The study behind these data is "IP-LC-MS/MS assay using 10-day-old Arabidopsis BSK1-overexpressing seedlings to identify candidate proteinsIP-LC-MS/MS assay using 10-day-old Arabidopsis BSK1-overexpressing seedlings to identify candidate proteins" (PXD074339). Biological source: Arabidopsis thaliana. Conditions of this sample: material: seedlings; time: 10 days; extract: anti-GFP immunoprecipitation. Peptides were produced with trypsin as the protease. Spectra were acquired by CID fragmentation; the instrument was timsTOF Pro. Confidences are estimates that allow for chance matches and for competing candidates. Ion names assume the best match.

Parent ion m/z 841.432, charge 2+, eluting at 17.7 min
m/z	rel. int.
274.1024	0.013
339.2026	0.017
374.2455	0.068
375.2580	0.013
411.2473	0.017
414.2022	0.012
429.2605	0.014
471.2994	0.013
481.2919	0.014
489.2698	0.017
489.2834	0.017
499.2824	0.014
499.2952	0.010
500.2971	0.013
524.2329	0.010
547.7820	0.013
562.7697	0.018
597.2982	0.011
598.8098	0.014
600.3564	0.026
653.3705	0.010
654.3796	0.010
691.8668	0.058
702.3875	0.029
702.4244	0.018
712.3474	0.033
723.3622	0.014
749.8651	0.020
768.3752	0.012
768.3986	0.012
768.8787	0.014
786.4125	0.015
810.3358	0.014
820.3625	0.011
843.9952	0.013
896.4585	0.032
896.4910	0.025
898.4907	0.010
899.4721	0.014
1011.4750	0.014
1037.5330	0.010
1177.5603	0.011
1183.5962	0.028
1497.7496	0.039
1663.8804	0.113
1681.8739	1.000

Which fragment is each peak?
y4 (374.2455), y5 (489.2698), y7 (702.3875), y9 (896.4585), y10 (1011.4750), y12 (1183.5962), y14++ (691.8668), y15 (1497.7496), b5 (499.2824), b8 (786.4125), b12++ (597.2982), b16++ (768.3752), b7-H2O (653.3705), b8-H2O (768.3986), b16++ 13C (768.8787)

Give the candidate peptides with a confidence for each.
ALDKATADGHNVDGGLK (prob. 99%)

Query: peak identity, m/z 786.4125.
Peak m/z 786.4125 -> b8: the first 8 residues (ALDKATAD), charge 1+.

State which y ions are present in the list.
y4, y5, y7, y9, y10, y12, y14 and y15.

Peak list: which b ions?
b5, b8, b12 and b16.

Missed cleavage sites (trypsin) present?
The enzyme failed to cut after K4, giving a count of 1.